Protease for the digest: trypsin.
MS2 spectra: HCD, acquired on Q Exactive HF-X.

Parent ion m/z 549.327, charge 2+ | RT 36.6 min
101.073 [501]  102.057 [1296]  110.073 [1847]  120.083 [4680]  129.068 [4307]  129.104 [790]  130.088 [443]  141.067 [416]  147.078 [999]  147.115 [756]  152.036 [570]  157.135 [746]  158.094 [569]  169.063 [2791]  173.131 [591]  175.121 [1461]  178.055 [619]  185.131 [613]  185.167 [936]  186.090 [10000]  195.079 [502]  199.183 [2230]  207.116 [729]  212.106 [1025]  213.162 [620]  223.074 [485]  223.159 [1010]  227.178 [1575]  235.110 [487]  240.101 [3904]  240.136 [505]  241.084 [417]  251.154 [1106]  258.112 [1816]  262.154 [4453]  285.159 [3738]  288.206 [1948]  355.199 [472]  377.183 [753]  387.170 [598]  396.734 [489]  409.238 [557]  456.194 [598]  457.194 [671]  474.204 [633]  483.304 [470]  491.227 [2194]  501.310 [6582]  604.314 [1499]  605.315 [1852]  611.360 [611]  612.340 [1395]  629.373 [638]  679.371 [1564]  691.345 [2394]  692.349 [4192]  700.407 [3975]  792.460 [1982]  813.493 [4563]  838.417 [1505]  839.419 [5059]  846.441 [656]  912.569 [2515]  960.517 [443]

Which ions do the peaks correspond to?
imm Q = 101.073, y1-H2O = 129.104, y1-NH3 = 130.088, y1 = 147.115, a2 = 158.094, b2-NH3 = 169.063, b2 = 186.090, b3 = 285.159, y5-H2O = 483.304, y5 = 501.310, y6-H2O = 611.360, y6-NH3 = 612.340, y6 = 629.373, y7 = 700.407, y8 = 813.493, y9 = 912.569

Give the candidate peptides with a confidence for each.
GQVLAQPGSIK, 0.99

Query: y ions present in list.
y1, y5, y6, y7, y8 and y9.

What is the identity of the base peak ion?
m/z 186.090: b2, the first 2 residues (GQ), charge 1+.

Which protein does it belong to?
Elongation factor Tu (tuf, A0AB35FZS1, Leuconostoc gelidum), residues 291 to 301; number of other genes with the same peptide: 1.